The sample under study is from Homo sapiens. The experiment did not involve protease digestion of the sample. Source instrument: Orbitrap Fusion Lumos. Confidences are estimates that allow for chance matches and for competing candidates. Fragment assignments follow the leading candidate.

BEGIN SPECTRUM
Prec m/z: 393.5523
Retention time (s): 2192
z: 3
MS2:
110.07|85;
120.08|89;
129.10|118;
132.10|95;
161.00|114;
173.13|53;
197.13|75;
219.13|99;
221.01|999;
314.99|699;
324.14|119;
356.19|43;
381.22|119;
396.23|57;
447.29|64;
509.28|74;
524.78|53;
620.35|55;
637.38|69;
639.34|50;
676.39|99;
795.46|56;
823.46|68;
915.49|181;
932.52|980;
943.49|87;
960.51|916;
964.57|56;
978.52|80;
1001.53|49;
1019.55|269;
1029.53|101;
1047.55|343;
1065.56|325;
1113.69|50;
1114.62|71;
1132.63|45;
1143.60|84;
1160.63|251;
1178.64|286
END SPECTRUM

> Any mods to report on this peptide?
Yes. Modification entry: cyclisation to pyroglutamate on the N-terminus.

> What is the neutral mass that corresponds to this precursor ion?
The neutral mass is 1177.635 Da, from (m/z − 1.00728) × 3.

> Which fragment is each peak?
Imm-H = 110.07, y1 = 132.10, a2 = 197.13, y2 = 219.13, y3 = 356.19, b3 = 381.22, b4 = 509.28, b5-NH3 = 620.35, b5 = 637.38, a6 = 795.46, b6 = 823.46, a7 = 932.52, b7-NH3 = 943.49, b7 = 960.51, a8 = 1019.55, b8-H2O = 1029.53, b8 = 1047.55, precursor = 1178.64

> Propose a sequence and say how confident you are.
(-17.03)-QLRQKWHSL
Match confidence: near certain, 99%
Competing matches: nothing close